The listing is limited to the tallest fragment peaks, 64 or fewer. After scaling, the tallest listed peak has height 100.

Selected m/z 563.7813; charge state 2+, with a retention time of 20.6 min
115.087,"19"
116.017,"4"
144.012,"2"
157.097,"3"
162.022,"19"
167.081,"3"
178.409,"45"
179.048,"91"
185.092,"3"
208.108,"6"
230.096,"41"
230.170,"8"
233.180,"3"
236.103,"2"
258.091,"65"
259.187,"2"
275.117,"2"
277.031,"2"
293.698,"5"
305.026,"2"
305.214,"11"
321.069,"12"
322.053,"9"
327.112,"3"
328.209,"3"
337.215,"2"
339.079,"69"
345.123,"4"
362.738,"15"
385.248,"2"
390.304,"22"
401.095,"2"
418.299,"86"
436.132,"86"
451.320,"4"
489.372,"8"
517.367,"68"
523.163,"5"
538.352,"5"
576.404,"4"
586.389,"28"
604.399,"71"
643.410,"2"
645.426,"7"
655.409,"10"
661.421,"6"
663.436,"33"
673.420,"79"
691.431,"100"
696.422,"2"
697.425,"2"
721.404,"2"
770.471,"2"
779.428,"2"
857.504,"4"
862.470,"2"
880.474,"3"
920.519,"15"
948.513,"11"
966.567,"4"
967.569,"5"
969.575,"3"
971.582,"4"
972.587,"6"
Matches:
1. [+304.2071]-LVSSPC[+57.0215]C[+57.0215] (confidence 99%)
Modifications: a TMTpro tag on the N-terminus, carbamidomethylation on C6 and carbamidomethylation on C7
Molecular formula: C40[13C]7H80N10[15N]2O15S2
Precursor error: -0.2 ppm
Matched intensity: 80%
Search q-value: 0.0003
Measured neutral mass: 1125.548 Da
Cleavage: one end was not made by the enzyme
Fragment assignments: SP-CO internal at 157.097, SP-H2O internal at 167.081, y1 at 179.048, SP internal at 185.092, PC[+57.0215]-CO internal at 230.096, PC[+57.0215] internal at 258.091, tag ion at 305.214, y2-H2O at 321.069, SPC[+57.0215]-H2O internal at 327.112, y2 at 339.079, SPC[+57.0215] internal at 345.123, a1 at 390.304, b1 at 418.299, y3 at 436.132, a2 at 489.372, b2 at 517.367, y4 at 523.163, a3 at 576.404, b3-H2O at 586.389, b3 at 604.399, a4 at 663.436, b4-H2O at 673.420, b4 at 691.431, b5-H2O at 770.471, a6 at 920.519, b6 at 948.513

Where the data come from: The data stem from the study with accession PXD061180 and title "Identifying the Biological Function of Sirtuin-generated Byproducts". Sampled organism(s): Homo sapiens. The sample: strain: HCT116; material: cell lysate; extract: soluble fraction after 48-58 °C heat gradient; multiplexed treatments: water control, O-acetyl-ADP-ribose, ADP-ribose, nicotinamide, NAD, AMP (1 mM each). The peptides result from digestion with trypsin. Tandem mass spectra were obtained on Orbitrap Fusion Lumos by means of HCD fragmentation.